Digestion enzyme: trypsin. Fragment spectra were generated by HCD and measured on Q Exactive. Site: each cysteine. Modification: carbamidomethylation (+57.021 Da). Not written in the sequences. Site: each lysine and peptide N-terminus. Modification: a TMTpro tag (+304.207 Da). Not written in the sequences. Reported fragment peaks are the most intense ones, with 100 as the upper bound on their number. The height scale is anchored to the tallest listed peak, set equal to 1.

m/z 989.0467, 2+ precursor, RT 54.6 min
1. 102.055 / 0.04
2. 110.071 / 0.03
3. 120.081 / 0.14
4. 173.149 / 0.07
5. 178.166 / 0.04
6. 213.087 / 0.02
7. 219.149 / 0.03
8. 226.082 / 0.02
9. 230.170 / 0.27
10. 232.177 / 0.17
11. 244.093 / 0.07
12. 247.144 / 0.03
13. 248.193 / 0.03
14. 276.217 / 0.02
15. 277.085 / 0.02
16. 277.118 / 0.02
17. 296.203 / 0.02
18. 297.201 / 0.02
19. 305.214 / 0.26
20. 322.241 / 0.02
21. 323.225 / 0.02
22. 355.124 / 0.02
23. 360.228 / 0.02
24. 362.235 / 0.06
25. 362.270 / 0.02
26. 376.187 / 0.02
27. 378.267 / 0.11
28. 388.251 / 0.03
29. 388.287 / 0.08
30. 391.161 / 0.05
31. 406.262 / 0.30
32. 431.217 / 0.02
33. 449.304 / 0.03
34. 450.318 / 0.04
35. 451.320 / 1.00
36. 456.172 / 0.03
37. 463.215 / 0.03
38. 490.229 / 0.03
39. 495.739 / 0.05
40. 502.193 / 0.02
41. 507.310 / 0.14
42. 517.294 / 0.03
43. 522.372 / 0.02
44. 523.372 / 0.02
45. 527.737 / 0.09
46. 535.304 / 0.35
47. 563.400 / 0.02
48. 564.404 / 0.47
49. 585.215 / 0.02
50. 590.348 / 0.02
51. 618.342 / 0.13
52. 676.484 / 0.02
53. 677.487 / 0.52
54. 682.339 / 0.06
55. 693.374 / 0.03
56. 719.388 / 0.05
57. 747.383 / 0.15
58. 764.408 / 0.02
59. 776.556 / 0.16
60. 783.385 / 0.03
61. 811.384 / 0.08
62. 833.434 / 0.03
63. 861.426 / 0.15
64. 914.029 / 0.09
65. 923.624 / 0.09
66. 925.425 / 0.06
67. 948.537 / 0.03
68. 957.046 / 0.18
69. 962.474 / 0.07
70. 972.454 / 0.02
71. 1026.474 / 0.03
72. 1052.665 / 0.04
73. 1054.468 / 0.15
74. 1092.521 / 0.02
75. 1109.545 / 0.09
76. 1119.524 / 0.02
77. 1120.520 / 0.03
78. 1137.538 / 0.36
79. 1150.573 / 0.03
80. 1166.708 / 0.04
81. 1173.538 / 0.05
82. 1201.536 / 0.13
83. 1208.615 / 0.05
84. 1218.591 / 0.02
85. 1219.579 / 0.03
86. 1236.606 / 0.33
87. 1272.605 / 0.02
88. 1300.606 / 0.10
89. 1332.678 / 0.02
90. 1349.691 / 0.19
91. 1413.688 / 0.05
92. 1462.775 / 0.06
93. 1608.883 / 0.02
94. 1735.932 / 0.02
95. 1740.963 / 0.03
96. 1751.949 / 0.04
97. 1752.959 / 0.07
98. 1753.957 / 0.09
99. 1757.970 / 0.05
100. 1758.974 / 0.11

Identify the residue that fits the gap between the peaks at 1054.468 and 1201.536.
The step is 147.068; phenylalanine (F) has residue mass 147.068 and matches it.

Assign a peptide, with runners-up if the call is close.
1) TEM(+15.99)ENEFVLIK, 0.99

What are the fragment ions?
E immonium (102.055), F immonium (120.081), int. FV-CO (219.149), int. EN-H2O (226.082), int. EN (244.093), int. FV (247.144), int. EM(+15.99) (277.085), int. EF (277.118), cleaved tag (305.214), int. FVL (360.228), int. EFV (376.187), a1 (378.267), int. NEF (391.161), b1 (406.262), y1 (451.320), int. NEFV (490.229), a2 (507.310), b2-H2O (517.294), b2 (535.304), y2 (564.404), b3-CH4SO (618.342), y3 (677.487), b3 (682.339), b4-CH4SO (747.383), y4 (776.556), a4 (783.385), b4 (811.384), b5-CH4SO (861.426), y5 (923.624), b5 (925.425), precursor-CH4SO++ (957.046), a6 (1026.474), y6 (1052.665), b6 (1054.468), b7-CH4SO (1137.538), y7 (1166.708), a7 (1173.538), b7 (1201.536), b8-CH4SO (1236.606), a8 (1272.605), b8 (1300.606), b9-CH4SO (1349.691), b9 (1413.688), b10-CH4SO (1462.775)

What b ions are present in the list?
b1, b2, b3, b4, b5, b6, b7, b8 and b9.

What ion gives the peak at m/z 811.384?
m/z 811.384 is b4: the first 4 residues (TEME), charge 1+.

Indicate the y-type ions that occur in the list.
y1, y2, y3, y4, y5, y6 and y7.